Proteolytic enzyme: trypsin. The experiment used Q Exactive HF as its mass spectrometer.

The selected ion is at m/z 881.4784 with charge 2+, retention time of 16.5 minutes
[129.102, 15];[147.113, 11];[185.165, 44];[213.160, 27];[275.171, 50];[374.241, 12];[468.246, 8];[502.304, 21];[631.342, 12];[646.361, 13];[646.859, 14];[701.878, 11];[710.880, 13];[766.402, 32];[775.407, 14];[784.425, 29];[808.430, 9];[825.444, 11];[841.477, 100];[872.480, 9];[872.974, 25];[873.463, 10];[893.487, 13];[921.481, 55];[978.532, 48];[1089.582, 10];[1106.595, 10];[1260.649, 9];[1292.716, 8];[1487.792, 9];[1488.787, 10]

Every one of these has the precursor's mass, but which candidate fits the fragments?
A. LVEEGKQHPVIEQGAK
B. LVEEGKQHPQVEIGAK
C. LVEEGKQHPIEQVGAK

Candidate C, LVEEGKQHPIEQVGAK. Matches among the b and y ions: 13 for A, 13 for B and 17 for C.

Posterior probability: 99%
Fragment assignments:
129.10  y1-H2O
147.11  y1
185.17  a2
213.16  b2
275.17  y3
374.24  y4
468.25  PIEQ internal
502.30  y5
631.34  y6
646.36  y12 2+
646.86  y12 2+ isotope
701.88  y13-H2O 2+
710.88  y13 2+
766.40  b7-H2O
775.41  y14 2+
784.43  b7
808.43  b15 2+
841.48  y8
872.48  parent-H2O 2+
872.97  parent-NH3 2+
893.49  a8
921.48  b8
978.53  y9
1089.58  y10-NH3
1106.60  y10
1260.65  b11
1487.79  b13
1488.79  b13 isotope